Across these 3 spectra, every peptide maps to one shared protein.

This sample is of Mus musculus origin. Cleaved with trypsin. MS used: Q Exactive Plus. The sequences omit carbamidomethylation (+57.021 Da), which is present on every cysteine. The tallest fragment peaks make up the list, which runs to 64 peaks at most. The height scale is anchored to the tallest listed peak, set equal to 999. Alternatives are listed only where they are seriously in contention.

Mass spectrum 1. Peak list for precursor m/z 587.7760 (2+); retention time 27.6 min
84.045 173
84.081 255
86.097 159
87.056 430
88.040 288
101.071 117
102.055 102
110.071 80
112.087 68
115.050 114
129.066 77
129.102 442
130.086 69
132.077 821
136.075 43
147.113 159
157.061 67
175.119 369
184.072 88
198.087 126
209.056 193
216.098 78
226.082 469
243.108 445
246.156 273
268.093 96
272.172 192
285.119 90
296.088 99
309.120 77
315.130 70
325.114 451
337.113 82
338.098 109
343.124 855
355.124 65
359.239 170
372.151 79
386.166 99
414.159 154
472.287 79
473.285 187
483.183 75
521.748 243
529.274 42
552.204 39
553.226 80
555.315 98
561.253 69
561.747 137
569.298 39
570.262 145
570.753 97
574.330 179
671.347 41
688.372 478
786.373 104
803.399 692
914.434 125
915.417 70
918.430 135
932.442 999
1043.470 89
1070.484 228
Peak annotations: 84.045 (immonium E-H2O) | 86.097 (immonium L/I) | 87.056 (a(1)) | 88.040 (immonium D) | 101.071 (immonium Q) | 102.055 (immonium E) | 112.087 (immonium R-NH3) | 175.119 (y(1)) | 198.087 (int. NT-H2O) | 216.098 (int. NT) | 226.082 (b(2)-NH3) | 243.108 (b(2)) | 246.156 (y(2)) | 355.124 (b(3)-NH3) | 359.239 (y(3)) | 372.151 (b(3)) | 473.285 (y(4)) | 521.748 (y(9)-H2O²⁺) | 574.330 (y(5)) | 671.347 (y(6)-NH3) | 688.372 (y(6)) | 786.373 (y(7)-NH3) | 803.399 (y(7)) | 914.434 (y(8)-H2O) | 915.417 (y(8)-NH3) | 932.442 (y(8)) | 1043.470 (y(9)-NH3)
Best hit: NQEDNTNLAR
Assignment confidence: 0.99

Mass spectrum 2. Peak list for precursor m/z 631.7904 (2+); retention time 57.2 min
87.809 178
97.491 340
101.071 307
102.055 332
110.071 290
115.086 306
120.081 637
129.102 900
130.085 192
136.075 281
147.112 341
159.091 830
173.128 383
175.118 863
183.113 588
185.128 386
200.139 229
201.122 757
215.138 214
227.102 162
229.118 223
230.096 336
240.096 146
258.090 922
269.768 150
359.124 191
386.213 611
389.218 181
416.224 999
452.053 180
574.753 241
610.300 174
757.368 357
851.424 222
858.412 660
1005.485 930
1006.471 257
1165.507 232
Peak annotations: 110.071 (immonium H) | 120.081 (immonium F) | 175.118 (y(1)) | 230.096 (a(2)) | 258.090 (b(2)) | 386.213 (y(3)) | 574.753 (y(9)-NH3²⁺) | 610.300 (y(5)) | 757.368 (y(6)) | 858.412 (y(7)) | 1005.485 (y(8)) | 1165.507 (y(9))
Best hit: PCFTFSHPNR
Assignment confidence: 0.99

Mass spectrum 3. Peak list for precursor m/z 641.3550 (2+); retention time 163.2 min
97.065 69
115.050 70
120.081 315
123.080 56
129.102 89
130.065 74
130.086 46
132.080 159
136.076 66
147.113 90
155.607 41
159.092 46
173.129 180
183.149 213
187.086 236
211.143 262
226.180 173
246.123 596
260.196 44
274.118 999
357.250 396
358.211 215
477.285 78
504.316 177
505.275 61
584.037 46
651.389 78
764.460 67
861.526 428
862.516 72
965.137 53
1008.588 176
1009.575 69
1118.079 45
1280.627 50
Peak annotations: 120.081 (immonium F) | 129.102 (y(1)-H2O) | 130.086 (y(1)-NH3) | 147.113 (y(1)) | 159.092 (immonium W) | 183.149 (int. PI-CO) | 211.143 (int. PI) | 246.123 (a(2)) | 260.196 (y(2)) | 274.118 (b(2)) | 357.250 (y(3)) | 358.211 (int. FPI) | 504.316 (y(4)) | 505.275 (int. FPIF) | 651.389 (y(5)) | 764.460 (y(6)) | 861.526 (y(7)) | 1008.588 (y(8))
Best hit: SWFPIFFPIK
Assignment confidence: 0.99

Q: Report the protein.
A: Protein arginine N-methyltransferase 5 (Prmt5, Q8CIG8).

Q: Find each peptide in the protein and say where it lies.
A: NQEDNTNLAR (127-136), PCFTFSHPNR (517-526), SWFPIFFPIK (578-587).

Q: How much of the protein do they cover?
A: 30 out of 637 residues (5%).